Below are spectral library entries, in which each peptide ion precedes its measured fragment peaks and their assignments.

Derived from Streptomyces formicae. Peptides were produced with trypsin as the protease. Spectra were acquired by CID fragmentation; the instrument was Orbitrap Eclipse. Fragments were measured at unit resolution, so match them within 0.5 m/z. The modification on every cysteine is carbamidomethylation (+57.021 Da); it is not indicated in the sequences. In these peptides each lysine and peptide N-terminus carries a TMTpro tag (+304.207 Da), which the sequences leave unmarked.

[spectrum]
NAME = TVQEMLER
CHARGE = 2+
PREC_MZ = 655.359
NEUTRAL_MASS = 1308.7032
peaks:
230.06  35
321.24  34
381.81  84
400.16  42 = y3-NH3
406.23  103 = b1
447.20  63
472.64  42
487.36  36 = b2-H2O
505.34  93 = b2
548.28  394 = y4
549.33  54 = y4 13C
566.31  33
582.50  38
592.30  76
601.32  52
602.91  65
606.38  39
613.30  44
614.53  326
617.44  43
619.27  35
620.55  999
621.27  106
625.60  34
626.03  34
627.35  34
629.22  72
633.35  253 = b3
633.76  43
634.25  236
634.77  56
637.29  100
643.54  64
646.50  662 = precursor-H2O²⁺
715.28  32
762.43  555 = b4
763.38  32 = b4 13C
805.42  106 = y6
859.44  55
893.45  281 = b5
902.60  34
904.51  279 = y7
916.30  36
1005.49  51
1006.60  194 = b6
1077.60  49
1078.54  68
1080.49  143
1135.55  475 = b7
1136.55  69 = b7 13C
1148.51  138
1149.56  937
1150.55  297
1151.56  243
1152.59  527
1153.59  605
1154.07  34
1154.59  883
1155.53  476
1156.00  31
1156.49  41
1178.51  49
1181.53  39
1183.60  36
Confidence in the match: 99%